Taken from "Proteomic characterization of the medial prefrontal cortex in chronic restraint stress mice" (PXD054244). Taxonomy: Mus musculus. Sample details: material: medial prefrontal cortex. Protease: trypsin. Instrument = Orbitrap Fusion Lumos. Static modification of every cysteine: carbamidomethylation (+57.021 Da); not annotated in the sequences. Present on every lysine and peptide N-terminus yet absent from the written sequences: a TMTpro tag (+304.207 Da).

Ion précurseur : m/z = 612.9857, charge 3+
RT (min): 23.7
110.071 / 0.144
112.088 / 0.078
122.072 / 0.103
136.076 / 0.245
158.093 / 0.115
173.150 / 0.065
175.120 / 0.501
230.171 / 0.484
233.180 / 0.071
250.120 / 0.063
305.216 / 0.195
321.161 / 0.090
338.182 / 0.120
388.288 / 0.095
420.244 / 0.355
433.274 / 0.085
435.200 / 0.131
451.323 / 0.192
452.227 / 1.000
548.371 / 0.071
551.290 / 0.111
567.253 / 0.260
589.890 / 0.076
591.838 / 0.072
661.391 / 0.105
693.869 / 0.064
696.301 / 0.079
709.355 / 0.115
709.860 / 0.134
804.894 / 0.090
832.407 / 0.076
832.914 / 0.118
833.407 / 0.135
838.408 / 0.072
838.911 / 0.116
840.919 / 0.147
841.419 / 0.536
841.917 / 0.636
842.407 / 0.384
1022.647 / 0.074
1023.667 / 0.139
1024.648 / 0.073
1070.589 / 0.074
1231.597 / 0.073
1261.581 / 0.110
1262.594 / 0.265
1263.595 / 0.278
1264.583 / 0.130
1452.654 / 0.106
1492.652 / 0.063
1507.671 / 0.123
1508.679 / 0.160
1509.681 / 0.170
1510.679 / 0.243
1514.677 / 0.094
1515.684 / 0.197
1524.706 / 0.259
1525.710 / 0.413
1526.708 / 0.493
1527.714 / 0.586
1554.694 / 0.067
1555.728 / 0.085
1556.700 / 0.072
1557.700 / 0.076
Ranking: {"DMTGKEDNYR": 0.99}
Modified residues: only the fixed ones | Chemical formula: C65[13C]14H127N17[15N]4O26S | Calculated monoisotopic mass: 1835.9333 Da | Bonds covered: 8 of 9 | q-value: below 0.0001 | Taxon: Mus musculus | Residues the ladder does not order: T3-G4
Fragment matches:
| m/z | ion |
|---|---|
| 112.088 | R-17 immonium |
| 136.076 | Y immonium |
| 158.093 | y1-17 |
| 175.120 | y1 |
| 305.216 | cleaved tag |
| 321.161 | y2-17 |
| 338.182 | y2 |
| 420.244 | b1 |
| 435.200 | y3-17 |
| 452.227 | y3 |
| 551.290 | b2 |
| 567.253 | y4 |
| 696.301 | y5 |
| 709.355 | b4 |